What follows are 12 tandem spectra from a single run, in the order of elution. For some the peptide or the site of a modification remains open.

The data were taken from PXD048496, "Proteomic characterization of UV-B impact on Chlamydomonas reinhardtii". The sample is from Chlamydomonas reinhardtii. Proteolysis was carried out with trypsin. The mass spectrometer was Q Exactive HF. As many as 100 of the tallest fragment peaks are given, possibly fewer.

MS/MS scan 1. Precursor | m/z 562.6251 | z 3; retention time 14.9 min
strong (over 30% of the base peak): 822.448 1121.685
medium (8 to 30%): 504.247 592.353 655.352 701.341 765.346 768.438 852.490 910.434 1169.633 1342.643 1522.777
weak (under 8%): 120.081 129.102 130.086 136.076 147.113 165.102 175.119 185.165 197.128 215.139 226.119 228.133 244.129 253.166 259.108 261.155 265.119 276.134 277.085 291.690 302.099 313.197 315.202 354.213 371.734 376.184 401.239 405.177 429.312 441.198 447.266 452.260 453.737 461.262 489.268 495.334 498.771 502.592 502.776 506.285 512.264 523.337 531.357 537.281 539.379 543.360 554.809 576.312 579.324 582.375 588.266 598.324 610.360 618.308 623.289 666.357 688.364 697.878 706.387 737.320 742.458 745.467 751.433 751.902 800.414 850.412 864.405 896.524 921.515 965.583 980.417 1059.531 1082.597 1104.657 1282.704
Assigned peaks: 147.113 (y(1)) | 261.155 (y(2)) | 376.184 (y(3)) | 489.268 (y(4)) | 618.308 (y(5)) | 765.346 (y(6)) | 864.405 (y(7)) | 313.197 (b(2)) | 523.337 (b(4)) | 610.360 (b(5)) | 354.213 (b(6)(2+)) | 822.448 (b(7)) | 921.515 (b(8)) | 461.262 (b(8)(2+)) | 130.086 (y(1)-NH3) | 244.129 (y(2)-NH3) | 800.414 (y(7)-CH4SO) | 253.166 (b(4)-H2O(2+)) | 592.353 (b(5)-H2O) | 452.260 (b(8)-H2O(2+)) | 129.102 (a(1)) | 582.375 (a(5))
ID: K[+27.9949]RPLSPDVM[+15.9949]EIDNK (tentative); else [+27.9949]-KRPLSPDVM[+15.9949]EIDNK (speculative)
From protein: Uncharacterized protein (CHLRE_01g020350v5, A8HPU2) | Taxon: Chlamydomonas reinhardtii

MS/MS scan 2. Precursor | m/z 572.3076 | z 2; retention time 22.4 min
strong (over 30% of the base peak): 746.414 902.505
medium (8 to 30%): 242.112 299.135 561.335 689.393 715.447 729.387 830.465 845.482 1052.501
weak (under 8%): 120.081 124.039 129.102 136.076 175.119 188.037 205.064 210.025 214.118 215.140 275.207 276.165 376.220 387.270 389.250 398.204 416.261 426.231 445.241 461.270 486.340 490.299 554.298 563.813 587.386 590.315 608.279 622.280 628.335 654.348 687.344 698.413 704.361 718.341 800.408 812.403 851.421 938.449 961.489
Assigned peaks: 175.119 (y(1)) | 276.165 (y(2)) | 389.250 (y(3)) | 490.299 (y(4)) | 561.335 (y(5)) | 689.393 (y(6)) | 746.414 (y(7)) | 845.482 (y(8)) | 902.505 (y(9)) | 242.112 (b(3)) | 299.135 (b(4)) | 398.204 (b(5)) | 729.387 (y(7)-NH3) | 851.421 (b(10)-NH3) | 214.118 (a(3)) | 215.140 (int(TL))
ID: [+27.9949]-GGVGVGQATLTR (good)
Modified residues: formylation on the N-terminus | Formula: C47H82N16O17 | Bond coverage: 9 of 11 | From protein: Cytochrome b6 (petB, Q00471) | Taxon: Chlamydomonas reinhardtii

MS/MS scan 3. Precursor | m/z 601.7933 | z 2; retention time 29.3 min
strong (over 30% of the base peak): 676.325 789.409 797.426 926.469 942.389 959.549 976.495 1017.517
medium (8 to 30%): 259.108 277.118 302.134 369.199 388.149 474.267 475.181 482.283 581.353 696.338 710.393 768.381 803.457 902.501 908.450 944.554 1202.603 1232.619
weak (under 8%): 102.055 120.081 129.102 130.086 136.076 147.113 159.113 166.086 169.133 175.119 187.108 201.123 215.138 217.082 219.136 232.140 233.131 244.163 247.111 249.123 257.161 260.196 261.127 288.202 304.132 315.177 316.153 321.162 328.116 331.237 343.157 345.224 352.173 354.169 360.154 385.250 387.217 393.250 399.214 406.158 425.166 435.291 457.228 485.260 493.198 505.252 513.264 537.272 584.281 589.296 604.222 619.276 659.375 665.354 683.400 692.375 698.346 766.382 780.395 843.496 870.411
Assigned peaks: 175.119 (y(1)) | 232.140 (y(2)) | 369.199 (y(3)) | 482.283 (y(4)) | 581.353 (y(5)) | 710.393 (y(6)) | 797.426 (y(7)) | 399.214 (y(7)(2+)) | 926.469 (y(8)) | 277.118 (b(2)) | 406.158 (b(3)) | 352.173 (y(3)-NH3) | 780.395 (y(7)-NH3) | 908.450 (y(8)-H2O) | 505.252 (y(9)-H2O(2+)) | 259.108 (b(2)-H2O) | 388.149 (b(3)-H2O) | 475.181 (b(4)-H2O) | 604.222 (b(5)-H2O) | 249.123 (a(2)) | 217.082 (int(ES)) | 316.153 (int(SEV)) | 102.055 (imm E) | 120.081 (imm F)
ID: [+27.9949]-FTESEVIHGR (good)
Modified residues: formylation on the N-terminus | Formula: C52H79N15O18 | Bond coverage: 8 of 9

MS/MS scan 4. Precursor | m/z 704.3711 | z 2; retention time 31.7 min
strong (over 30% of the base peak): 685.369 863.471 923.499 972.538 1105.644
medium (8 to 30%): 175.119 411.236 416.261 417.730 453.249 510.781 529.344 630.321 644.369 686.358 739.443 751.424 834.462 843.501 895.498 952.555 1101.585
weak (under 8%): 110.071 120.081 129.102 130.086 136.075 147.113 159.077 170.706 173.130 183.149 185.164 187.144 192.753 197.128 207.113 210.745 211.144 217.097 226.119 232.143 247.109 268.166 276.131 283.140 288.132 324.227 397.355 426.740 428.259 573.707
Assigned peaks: 175.119 (y(1)) | 416.261 (y(3)) | 529.344 (y(4)) | 644.369 (y(5)) | 843.501 (y(7)) | 972.538 (y(8)) | 1101.585 (y(9)) | 217.097 (b(2)-H2O) | 288.132 (b(3)-H2O) | 207.113 (a(2)) | 120.081 (imm F)
ID: FSAEEAKDLIQR with an M+1 precursor (firm)
Modified residues: none | Formula: C61H99N17O21 | Bond coverage: 7 of 11 | From protein: MPN domain-containing protein (CHLRE_01g016050v5, A0A2K3E5Q8) | Taxon: Chlamydomonas reinhardtii

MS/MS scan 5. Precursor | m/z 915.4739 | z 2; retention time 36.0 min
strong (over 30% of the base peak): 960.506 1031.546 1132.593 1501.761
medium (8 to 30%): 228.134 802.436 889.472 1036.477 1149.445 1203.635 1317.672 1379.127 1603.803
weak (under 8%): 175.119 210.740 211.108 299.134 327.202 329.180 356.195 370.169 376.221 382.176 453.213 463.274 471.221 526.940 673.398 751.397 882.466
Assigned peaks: 175.119 (y(1)) | 673.398 (y(6)) | 802.436 (y(7)) | 889.472 (y(8)) | 960.506 (y(9)) | 1031.546 (y(10)) | 1132.593 (y(11)) | 1203.635 (y(12)) | 1317.672 (y(13)) | 1501.761 (y(15)) | 228.134 (b(2)) | 329.180 (b(3)) | 211.108 (b(2)-NH3) | 299.134 (int(PSN)) | 370.169 (int(PSNA)) | 471.221 (int(PSNAT))
ID: VQTPSNATAASELQSLGR (firm)
Modified residues: none | Formula: C75H128N24O29 | Bond coverage: 11 of 17 | From protein: Uncharacterized protein (CHLRE_14g630847v5, A8IUU3) | Taxon: Chlamydomonas reinhardtii

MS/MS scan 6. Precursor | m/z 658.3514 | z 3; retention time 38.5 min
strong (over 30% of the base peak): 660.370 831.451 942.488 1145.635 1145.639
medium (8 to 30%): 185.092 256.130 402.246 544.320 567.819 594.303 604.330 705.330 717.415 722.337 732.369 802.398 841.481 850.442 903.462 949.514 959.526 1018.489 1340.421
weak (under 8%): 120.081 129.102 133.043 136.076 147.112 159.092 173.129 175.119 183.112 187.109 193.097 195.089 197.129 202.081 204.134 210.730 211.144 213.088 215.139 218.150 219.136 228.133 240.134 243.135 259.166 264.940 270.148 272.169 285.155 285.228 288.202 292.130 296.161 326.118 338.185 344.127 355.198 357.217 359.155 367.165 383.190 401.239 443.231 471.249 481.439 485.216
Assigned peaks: 147.112 (y(1)) | 204.134 (y(2)) | 367.165 (y(3)) | 850.442 (y(7)) | 949.514 (y(8)) | 1145.635 (y(10)) | 471.249 (b(5)) | 187.109 (y(2)-NH3) | 705.330 (y(6)-NH3) | 129.102 (a(2))
ID: VGLNSIEDPVVKQNLM[+31.9898]GK (good)
Modified residues: dioxidation on M16 | Formula: C84H145N23O29S | Bond coverage: 7 of 17 | From protein: Photosystem II protein PSBR, chloroplastic (PSBR, A0A2K3DMP5) | Taxon: Chlamydomonas reinhardtii

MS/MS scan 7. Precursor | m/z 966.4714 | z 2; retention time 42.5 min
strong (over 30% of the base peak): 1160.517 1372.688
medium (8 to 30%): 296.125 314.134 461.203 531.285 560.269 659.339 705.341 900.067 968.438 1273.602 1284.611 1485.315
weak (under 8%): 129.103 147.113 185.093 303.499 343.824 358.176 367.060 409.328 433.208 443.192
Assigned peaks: 147.113 (y(1)) | 531.285 (y(5)) | 1160.517 (y(11)) | 1273.602 (y(12)) | 185.093 (b(2)) | 314.134 (b(3)) | 461.203 (b(4)) | 560.269 (b(5)) | 659.339 (b(6)) | 129.103 (y(1)-H2O) | 296.125 (b(3)-H2O) | 443.192 (b(4)-H2O) | 433.208 (a(4))
ID: PSEFVVIGVDENDQNAAK (good)
Modified residues: none | Formula: C83H130N22O31 | Bond coverage: 8 of 17 | From protein: Chlorophyll a-b binding protein CP29 (Lhcb4, Q93WD2) | Taxon: Chlamydomonas reinhardtii

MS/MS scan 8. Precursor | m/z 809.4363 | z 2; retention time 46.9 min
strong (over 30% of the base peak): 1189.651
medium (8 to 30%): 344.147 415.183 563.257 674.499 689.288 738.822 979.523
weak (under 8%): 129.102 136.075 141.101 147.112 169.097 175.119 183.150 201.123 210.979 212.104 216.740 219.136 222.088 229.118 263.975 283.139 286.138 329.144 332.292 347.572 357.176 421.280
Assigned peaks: 147.112 (y(1)) | 979.523 (y(9)) | 1189.651 (y(11)) | 229.118 (b(2)) | 286.138 (b(3)) | 357.176 (b(4)) | 129.102 (y(1)-H2O) | 201.123 (a(2)) | 141.101 (int(AP-CO)) | 169.097 (int(AP)) | 329.144 (int(EGAA))
ID: VEGAAPLAFQLGTTNK with an M+1 precursor (good)
Modified residues: none | Formula: C72H117N19O23 | Bond coverage: 6 of 15 | From protein: peptidylprolyl isomerase (CHLRE_10g454250v5, A0A2K3DBD6) | Taxon: Chlamydomonas reinhardtii

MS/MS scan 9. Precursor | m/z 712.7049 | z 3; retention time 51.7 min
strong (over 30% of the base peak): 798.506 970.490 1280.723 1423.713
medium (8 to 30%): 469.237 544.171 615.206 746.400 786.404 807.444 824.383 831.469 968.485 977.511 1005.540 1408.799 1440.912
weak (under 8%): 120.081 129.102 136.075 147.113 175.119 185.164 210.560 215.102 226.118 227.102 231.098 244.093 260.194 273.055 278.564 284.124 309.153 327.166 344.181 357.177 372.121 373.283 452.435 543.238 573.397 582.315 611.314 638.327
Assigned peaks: 147.113 (y(1)) | 260.194 (y(2)) | 373.283 (y(3)) | 573.397 (y(5)) | 798.506 (y(7)) | 1280.723 (y(13)) | 1408.799 (y(14)) | 273.055 (b(2)) | 372.121 (b(3)) | 544.171 (b(5)) | 615.206 (b(6)) | 129.102 (y(1)-H2O) | 215.102 (int(VD)) | 226.118 (int(PQ)) | 227.102 (int(PE)) | 244.093 (int(DGA)) | 284.124 (int(GPE)) | 309.153 (int(PQT-H2O)) | 327.166 (int(PQT)) | 357.177 (int(DGAI))
ID: C[+39.9949]EVDGAIKGPEGAAPQTVLIK (fair)

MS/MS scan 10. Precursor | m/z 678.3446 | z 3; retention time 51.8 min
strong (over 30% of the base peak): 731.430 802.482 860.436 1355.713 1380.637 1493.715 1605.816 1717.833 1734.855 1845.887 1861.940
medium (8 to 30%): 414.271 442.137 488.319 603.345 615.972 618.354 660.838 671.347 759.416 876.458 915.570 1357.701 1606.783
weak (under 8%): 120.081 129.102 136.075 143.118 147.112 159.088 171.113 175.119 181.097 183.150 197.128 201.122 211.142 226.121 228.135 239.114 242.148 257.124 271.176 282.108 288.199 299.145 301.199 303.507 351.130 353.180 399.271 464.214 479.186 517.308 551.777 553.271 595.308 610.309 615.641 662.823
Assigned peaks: 175.119 (y(1)) | 288.199 (y(2)) | 488.319 (y(4)) | 603.345 (y(5)) | 860.436 (y(8)) | 1380.637 (y(13)) | 1493.715 (y(14)) | 1606.783 (y(15)) | 1734.855 (y(16)) | 171.113 (b(2)) | 1717.833 (y(16)-NH3) | 1845.887 (y(17)-NH3) | 143.118 (a(2)) | 271.176 (a(3)) | 201.122 (int(LS)) | 228.135 (int(VQ)) | 242.148 (int(QL)) | 257.124 (int(QQ))
ID: AVQQLLSNPEAGAEDTVLR with a sodium ion in place of a proton (+21.982 Da) (unlocalised) (good)
From protein: Uncharacterized protein (CHLRE_12g520600v5, A8J5Y7) | Taxon: Chlamydomonas reinhardtii

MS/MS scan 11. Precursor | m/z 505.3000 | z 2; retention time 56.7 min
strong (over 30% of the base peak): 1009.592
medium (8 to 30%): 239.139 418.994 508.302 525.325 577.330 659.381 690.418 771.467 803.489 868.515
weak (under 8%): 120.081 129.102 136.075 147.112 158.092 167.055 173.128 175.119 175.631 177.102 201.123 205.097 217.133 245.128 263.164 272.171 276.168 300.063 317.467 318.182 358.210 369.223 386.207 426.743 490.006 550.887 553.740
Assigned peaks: 175.119 (y(1)) | 276.168 (y(2)) | 577.330 (y(5)) | 690.418 (y(6)) | 803.489 (y(7)) | 205.097 (b(2)) | 318.182 (b(3)) | 158.092 (y(1)-NH3) | 177.102 (a(2)) | 120.081 (imm F)
ID: GFLLTSLTR with an M+2 precursor (firm)
Modified residues: none | Formula: C46H78N12O13 | Bond coverage: 5 of 8 | From protein: CAAX prenyl protease 2/Lysostaphin resistance protein A-like domain-containing protein (CHLRE_06g310050v5, A0A2K3DRL1) | Taxon: Chlamydomonas reinhardtii

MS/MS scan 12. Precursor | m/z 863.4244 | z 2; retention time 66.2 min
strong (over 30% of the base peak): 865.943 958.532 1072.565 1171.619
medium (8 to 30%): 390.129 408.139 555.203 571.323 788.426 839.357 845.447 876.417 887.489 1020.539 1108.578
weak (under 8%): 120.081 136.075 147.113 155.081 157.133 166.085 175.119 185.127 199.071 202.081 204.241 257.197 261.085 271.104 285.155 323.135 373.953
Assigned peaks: 175.119 (y(1)) | 788.426 (y(7)) | 887.489 (y(8)) | 958.532 (y(9)) | 1072.565 (y(10)) | 408.139 (b(3)) | 555.203 (b(4)) | 839.357 (b(7)) | 571.323 (y(5)-NH3) | 261.085 (b(2)-H2O) | 390.129 (b(3)-H2O) | 285.155 (int(VNA)) | 120.081 (imm F) | 136.075 (imm Y)
ID: [+27.9949]-YSEFVNAVEAGKVER (good)
Modified residues: formylation on the N-terminus | Formula: C76H116N20O26 | Bond coverage: 7 of 14 | From protein: AAA+ ATPase domain-containing protein (CHLRE_12g485800v5, A8IL08) | Taxon: Chlamydomonas reinhardtii